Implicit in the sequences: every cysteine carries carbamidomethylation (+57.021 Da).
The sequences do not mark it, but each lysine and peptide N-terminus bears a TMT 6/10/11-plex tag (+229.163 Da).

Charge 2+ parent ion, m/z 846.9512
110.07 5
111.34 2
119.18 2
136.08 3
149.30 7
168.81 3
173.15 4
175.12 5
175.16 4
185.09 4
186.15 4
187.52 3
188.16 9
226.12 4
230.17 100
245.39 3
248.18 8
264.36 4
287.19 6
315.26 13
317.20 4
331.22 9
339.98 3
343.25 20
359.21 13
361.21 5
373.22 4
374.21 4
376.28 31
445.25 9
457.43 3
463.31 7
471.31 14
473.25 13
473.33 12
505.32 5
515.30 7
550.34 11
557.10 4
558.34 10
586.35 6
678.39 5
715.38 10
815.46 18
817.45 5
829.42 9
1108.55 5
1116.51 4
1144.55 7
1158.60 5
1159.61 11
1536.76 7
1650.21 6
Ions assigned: y1 = 376.28; y2 = 463.31; y3 = 550.34; y4 = 678.39; b1 = 359.21; b2 = 473.25; b4 = 715.38; b5 = 829.42; a1 = 331.22; a3 = 558.34; tag ion = 230.17
Putative peptide: ENIENWQSSK (prob. 99%)
Modified residues: only the fixed ones; Precursor error: -0.4 ppm; Bond coverage: 8 of 9; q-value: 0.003; Source protein: Pre-mRNA cleavage complex 2 protein Pcf11 (Pcf11, G3X9Z4); Residues: 584-593; Measured neutral mass: 1691.888 Da

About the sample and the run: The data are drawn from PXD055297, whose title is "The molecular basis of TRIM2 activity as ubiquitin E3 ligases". Species listed for the study: Homo sapiens and Mus musculus. The sample: method: TMT isobaric labelling, high pH reversed-phase fractionation, nanoLC-MS/MS DDA; fraction: fraction 10. Enzymatic digestion was performed using trypsin. Precursors were fragmented using HCD.